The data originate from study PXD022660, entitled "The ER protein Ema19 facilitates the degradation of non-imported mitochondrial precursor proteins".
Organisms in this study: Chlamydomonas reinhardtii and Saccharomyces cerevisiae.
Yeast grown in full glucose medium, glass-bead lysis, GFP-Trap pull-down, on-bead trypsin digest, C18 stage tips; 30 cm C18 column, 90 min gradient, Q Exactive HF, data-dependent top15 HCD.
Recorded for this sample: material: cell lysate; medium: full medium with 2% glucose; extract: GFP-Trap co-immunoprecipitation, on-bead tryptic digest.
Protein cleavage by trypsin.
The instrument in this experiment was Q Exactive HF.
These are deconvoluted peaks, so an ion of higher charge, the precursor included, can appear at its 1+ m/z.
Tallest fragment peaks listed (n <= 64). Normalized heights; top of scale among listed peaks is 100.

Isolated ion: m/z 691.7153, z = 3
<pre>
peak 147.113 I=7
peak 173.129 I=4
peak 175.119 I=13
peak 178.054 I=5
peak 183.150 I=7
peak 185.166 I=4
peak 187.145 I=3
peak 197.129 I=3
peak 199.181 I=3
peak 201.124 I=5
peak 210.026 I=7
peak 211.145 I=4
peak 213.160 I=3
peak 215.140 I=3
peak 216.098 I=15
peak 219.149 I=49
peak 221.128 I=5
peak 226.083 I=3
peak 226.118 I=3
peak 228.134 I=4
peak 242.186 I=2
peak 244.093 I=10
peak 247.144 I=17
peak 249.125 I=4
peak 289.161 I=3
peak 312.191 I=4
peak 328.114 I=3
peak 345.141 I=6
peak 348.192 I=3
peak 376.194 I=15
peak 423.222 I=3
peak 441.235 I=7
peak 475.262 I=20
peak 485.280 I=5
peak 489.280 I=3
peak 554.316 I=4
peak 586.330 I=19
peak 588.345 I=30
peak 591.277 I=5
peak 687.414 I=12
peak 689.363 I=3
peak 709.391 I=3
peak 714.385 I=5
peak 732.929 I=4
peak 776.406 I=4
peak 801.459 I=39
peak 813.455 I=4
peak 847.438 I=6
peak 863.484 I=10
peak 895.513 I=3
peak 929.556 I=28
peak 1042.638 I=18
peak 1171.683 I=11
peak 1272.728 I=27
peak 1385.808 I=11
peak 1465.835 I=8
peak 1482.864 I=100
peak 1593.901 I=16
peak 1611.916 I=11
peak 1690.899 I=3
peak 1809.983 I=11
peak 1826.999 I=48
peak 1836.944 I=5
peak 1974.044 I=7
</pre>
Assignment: VFTNEPLTEIKNVIVSNR 99%
Mods: none; Chemical formula: C92H153N25O29; Calculated mass: 2072.1266 Da; Precursor error: -1.2 ppm; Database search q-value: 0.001; Source protein: Large ribosomal subunit protein uL10 (RPP0, P05317); Position in protein: 87-104; Precursor neutral mass: 2072.124 Da; Specificity: one end was not made by the enzyme; Residues the ladder does not order: V1-F2
Fragment annotation:
mz,ion
1482.864,y13
219.149,a2
1826.999,y16
801.459,y7
588.345,y5
929.556,y8
1272.728,y11
475.262,y4
1042.638,y9
247.144,b2
1593.901,y14-H2O
376.194,y3
216.098,TN internal
175.119,y1
687.414,y6
1171.683,y10
1385.808,y12
1611.916,y14
1809.983,y16-NH3
244.093,NE internal
863.484,y15²⁺
1465.835,y13-NH3
441.235,EPLT internal
183.150,PL-CO internal
345.141,TNE internal
221.128,FT-CO internal
591.277,b5
211.145,PL internal
732.929,y13-H2O²⁺
249.125,FT internal
185.166,VI-CO internal
554.316,PLTEI internal
312.191,PLT internal
289.161,y2
215.140,LT internal
187.145,LT-CO internal
348.192,b3
226.083,NE-H2O internal
213.160,VI internal
197.129,LT-H2O internal
242.186,IK internal